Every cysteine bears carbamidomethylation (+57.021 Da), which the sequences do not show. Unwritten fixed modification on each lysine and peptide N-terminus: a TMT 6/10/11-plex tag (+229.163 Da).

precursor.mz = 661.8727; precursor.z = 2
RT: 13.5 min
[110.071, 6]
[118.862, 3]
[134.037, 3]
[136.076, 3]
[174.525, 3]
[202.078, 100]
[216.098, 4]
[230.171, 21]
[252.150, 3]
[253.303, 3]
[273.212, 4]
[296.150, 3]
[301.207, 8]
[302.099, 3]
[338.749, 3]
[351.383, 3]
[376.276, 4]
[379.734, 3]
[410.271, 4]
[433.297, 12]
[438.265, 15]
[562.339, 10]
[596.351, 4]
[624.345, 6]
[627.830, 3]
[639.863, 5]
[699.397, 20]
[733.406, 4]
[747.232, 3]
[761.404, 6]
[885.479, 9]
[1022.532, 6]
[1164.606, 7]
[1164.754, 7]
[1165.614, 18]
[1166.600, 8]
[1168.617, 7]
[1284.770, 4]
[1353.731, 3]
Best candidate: AHWHEGK
Confidence: 99%
Other candidates: nothing close
Calculated mass: 1321.7297 Da
Precursor mass error: +0.9 ppm
Explained intensity: 41%
Backbone bonds with an ion: 6 of 6
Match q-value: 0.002
Measured neutral mass: 1321.731 Da
Identified fragments: 376.276: y(1)+ +K, 433.297: y(2)+ +G, 562.339: y(3)+ +E, 699.397: y(4)+ +H, 885.479: y(5)+ +W, 1022.532: y(6)+ +H, 301.207: b(1)+ +A, 438.265: b(2)+ +H, 624.345: b(3)+ +W, 761.404: b(4)+ +H, 273.212: a(1)+, 410.271: a(2)+, 596.351: a(3)+, 733.406: a(4)+, 110.071: immonium H, 230.171: whole tag

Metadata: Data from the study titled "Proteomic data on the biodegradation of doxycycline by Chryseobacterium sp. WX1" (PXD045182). In terms of species, the sample is from Chryseobacterium sp. P567. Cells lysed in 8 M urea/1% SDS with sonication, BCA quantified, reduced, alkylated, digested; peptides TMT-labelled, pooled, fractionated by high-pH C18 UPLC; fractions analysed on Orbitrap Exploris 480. Sample conditions: strain: WX1; material: cells; time: 24 h; medium: doxycycline degradation medium. Peptides were generated by digestion with trypsin. Mass spectrometer Orbitrap Exploris 480, fragmentation HCD.